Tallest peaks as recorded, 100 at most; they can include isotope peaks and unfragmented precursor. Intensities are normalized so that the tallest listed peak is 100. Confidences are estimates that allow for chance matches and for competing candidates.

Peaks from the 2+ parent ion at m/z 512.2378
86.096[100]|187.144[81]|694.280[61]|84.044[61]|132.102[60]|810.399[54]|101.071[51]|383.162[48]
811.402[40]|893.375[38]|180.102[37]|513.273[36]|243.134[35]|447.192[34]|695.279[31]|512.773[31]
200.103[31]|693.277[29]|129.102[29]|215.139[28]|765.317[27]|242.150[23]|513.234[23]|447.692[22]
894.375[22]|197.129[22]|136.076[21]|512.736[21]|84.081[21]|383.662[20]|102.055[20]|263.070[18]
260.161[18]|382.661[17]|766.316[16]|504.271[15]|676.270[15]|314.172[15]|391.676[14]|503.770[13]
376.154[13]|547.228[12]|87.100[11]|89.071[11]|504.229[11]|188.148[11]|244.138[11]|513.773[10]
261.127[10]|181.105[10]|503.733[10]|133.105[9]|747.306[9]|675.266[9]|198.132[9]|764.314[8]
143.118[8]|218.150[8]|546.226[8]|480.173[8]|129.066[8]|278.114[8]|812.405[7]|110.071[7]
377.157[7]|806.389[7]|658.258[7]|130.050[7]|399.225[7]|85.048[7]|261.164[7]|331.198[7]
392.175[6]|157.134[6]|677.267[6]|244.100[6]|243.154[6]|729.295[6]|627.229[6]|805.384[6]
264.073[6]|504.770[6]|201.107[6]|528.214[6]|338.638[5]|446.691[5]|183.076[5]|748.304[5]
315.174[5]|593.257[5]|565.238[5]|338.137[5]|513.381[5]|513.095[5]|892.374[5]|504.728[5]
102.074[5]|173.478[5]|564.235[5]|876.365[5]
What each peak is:
m/z 132.102: y1
m/z 260.161: y2
m/z 331.198: y3
m/z 261.127: b2
m/z 376.154: b3
m/z 564.235: b5
m/z 693.277: b6
m/z 764.314: b7
m/z 892.374: b8
m/z 242.150: y2-H2O
m/z 243.134: y2-NH3
m/z 314.172: y3-NH3
m/z 197.129: b2-CH4SO
m/z 546.226: b5-H2O
m/z 675.266: b6-H2O
m/z 84.044: E-H2O immonium
m/z 86.096: L/I immonium
m/z 101.071: Q immonium
m/z 102.055: E immonium
m/z 85.048: E-H2O immonium M+1
m/z 87.100: L/I immonium M+1
m/z 102.074: Q immonium M+1
m/z 133.105: y1 M+1
m/z 243.154: y2-H2O M+1
m/z 244.138: y2-NH3 M+1
m/z 261.164: y2 M+1
m/z 315.174: y3-NH3 M+1
m/z 377.157: b3 M+1
Shortlist:
#1 IM(ox)DSTEAQL - 0.99
Modified residues: oxidation on M2
Elemental formula: C41H70N10O18S
Calculated mass: 1022.4590 Da
Intensity explained: 33%
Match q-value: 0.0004
Measured neutral mass: 1022.461 Da

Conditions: This sample is of Homo sapiens origin. Recorded for this sample: run type: fraction series; strain: SK-N-MC expressing HLA-A*02:01; material: cells; health: Ewing sarcoma; treatment: interferon gamma; dose: 100 IU/mL; time: 24 h; extract: HLA class I peptides (bb7.2 immunoprecipitation); fraction: 4. Take into account that no protease digestion was applied to these peptides. Mass spectrometer: Orbitrap Fusion. Fragmentation method: HCD.